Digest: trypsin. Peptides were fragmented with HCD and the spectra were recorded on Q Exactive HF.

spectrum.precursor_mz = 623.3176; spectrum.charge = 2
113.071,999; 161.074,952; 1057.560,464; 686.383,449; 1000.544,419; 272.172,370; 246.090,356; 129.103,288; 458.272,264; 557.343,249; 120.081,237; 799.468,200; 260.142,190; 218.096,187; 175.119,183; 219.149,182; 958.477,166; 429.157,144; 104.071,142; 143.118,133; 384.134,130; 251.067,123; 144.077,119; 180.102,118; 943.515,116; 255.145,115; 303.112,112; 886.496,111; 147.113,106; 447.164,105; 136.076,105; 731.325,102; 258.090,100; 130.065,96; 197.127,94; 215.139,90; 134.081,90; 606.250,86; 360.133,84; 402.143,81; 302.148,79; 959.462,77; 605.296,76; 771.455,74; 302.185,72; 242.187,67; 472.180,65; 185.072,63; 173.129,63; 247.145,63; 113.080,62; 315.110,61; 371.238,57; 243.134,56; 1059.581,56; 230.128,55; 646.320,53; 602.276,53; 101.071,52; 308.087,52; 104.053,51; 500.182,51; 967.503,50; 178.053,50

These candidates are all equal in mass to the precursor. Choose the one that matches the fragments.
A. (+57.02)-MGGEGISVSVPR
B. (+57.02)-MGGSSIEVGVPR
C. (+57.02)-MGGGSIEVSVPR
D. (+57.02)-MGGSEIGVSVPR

Selected: C, (+57.02)-MGGGSIEVSVPR. Match counts for b and y ions: 10 for A, 8 for B, 15 for C and 10 for D.

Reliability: 85%
Runners-up: M(+57.02)GGGSIEVSVPR (5%)
Annotated peaks, taking the likeliest candidate: y1 175.119; y2 272.172; y3 371.238; y4 458.272; y5 557.343; y6 686.383; y7 799.468; y8 886.496; y9 943.515; y10 1000.544; y11 1057.560; b2 246.090; b3 303.112; b4 360.133; b5 447.164; y2-NH3 255.145; b5-H2O 429.157; a1 161.074; a2 218.096; internal VP 197.127; internal IE-CO 215.139; internal IE 243.134; immonium M 104.053